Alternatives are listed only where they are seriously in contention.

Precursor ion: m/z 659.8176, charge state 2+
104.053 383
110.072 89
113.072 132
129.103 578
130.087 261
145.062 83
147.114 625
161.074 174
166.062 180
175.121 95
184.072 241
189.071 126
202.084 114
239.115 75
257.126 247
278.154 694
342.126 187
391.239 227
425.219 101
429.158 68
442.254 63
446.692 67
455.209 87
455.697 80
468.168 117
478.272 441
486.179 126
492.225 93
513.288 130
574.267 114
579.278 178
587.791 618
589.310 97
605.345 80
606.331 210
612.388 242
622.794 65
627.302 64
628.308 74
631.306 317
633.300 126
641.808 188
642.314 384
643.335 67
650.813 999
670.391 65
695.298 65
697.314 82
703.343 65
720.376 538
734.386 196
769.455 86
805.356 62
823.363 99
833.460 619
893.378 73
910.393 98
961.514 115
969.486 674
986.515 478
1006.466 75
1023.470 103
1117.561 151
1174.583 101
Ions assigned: prec-H2O²⁺ = 650.813; y2 = 278.154; y8-NH3 = 969.486; y1 = 147.114; y7 = 833.460; y10²⁺ = 587.791; y1-H2O = 129.103; y6 = 720.376; y8 = 986.515; y4 = 478.272; imm M = 104.053; y11²⁺ = 631.306; y1-NH3 = 130.087; b3-H2O = 184.072; y3 = 391.239; y5 = 606.331; internal GMH(+15.99) = 342.126; y10-NH3²⁺ = 579.278; internal GM-CO = 161.074; y9 = 1117.561; internal GM = 189.071; b5 = 486.179; b5-H2O = 468.168; b3 = 202.084; b10-H2O = 1023.470; y10 = 1174.583; b8-H2O = 823.363; b9-H2O = 910.393; y5-NH3 = 589.310; imm H = 110.072; internal GMH(+15.99)L = 455.209; b2 = 145.062; b9-H2O²⁺ = 455.697; internal SGMH(+15.99) = 429.158; y11-NH3²⁺ = 622.794; b7-H2O = 695.298; y6-NH3 = 703.343
Proposed sequence: GSGMH(+15.99)LNQSLMK
Chance of being right: 99%
Modified residues: oxidation on H5
Precursor mass error: +2.8 ppm
Intensity explained: 76%
Cleavages seen: 11 of 11
Neutral mass: 1317.621 Da
Cleavage: one end was not made by the enzyme

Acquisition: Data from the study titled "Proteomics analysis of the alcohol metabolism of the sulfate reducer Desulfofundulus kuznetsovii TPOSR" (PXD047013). The sample is from Desulfofundulus sp. TPOSR. Sample details: strain: TPOSR (DSM 110707); genome: GCF_011393055.1; material: cells; treatment: lactate (20 mM) as electron donor; time: mid-exponential phase. The enzyme used for digestion was trypsin. The instrument was Orbitrap Exploris 480, and the fragmentation method was HCD.